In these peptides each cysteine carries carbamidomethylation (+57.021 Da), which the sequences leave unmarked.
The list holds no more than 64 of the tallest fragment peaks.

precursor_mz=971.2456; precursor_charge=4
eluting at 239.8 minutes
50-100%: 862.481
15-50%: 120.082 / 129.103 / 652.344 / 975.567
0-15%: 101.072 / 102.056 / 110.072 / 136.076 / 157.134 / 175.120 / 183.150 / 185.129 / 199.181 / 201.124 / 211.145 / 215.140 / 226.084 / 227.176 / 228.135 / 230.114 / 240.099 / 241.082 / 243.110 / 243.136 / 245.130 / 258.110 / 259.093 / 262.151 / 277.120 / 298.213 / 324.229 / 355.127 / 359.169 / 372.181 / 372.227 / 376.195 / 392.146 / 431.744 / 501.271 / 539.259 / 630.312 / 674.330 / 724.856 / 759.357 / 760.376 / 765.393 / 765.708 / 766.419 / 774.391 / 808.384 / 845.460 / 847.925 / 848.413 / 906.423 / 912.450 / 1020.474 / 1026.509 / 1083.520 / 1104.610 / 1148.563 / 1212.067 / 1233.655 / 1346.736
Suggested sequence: TAKAEEEFNKAQTVFEDLNQELLEELPILYNSR
Conf.: almost certain, 99%
Mods: none
Error: +4.2 ppm
Intensity explained: 87%
Backbone bonds with an ion: 25 of 32
Species: Homo sapiens
Observed mass: 3880.953 Da
Peaks accounted for: 175.120: y1 +R; 262.151: y2 +S; 376.195: y3 +N; 539.259: y4 +Y; 652.344: y5 +L; 862.481: y7 +PI; 431.744: y7^2; 975.567: y8 +L; 1104.610: y9 +E; 1233.655: y10 +E; 1346.736: y11 +L; 372.227: b4; 501.271: b5 +E; 630.312: b6 +E; 759.357: b7 +E; 906.423: b8 +F; 1020.474: b9 +N; 1148.563: b10 +K; 674.330: b12^2 +AQ; 724.856: b13^2 +T; 774.391: b14^2 +V; 847.925: b15^2 +F; 912.450: b16^2 +E; 1026.509: b18^2 +DL; 1083.520: b19^2 +N; 1212.067: b21^2 +QE; 808.384: b21^3; 359.169: y3-NH3; 845.460: y7-NH3; 765.393: b14-H2O^2; 183.150: internal LP-CO; 199.181: internal LL-CO; 201.124: internal TV; 211.145: internal LP; 215.140: internal EL-CO; 227.176: internal LL; 228.135: internal LN; 230.114: internal QT; 240.099: internal QE-H2O; 241.082: internal EE-H2O; 243.110: internal NQ; 243.136: internal EL; 258.110: internal QE; 259.093: internal EE; 277.120: internal EF; 324.229: internal LPI; 372.181: internal LEE; 392.146: internal FED; 101.072: Imm-Q; 102.056: Imm-E; 120.082: Imm-F; 136.076: Imm-Y

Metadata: Taxon: Homo sapiens. Sample conditions: material: peripheral blood mononuclear cells; treatment: inflammatory stimulation; extract: cytoplasmic protein fraction; method: Q Exactive, shotgun LC-MS/MS. The proteins had been digested by trypsin. The fragments were produced by HCD.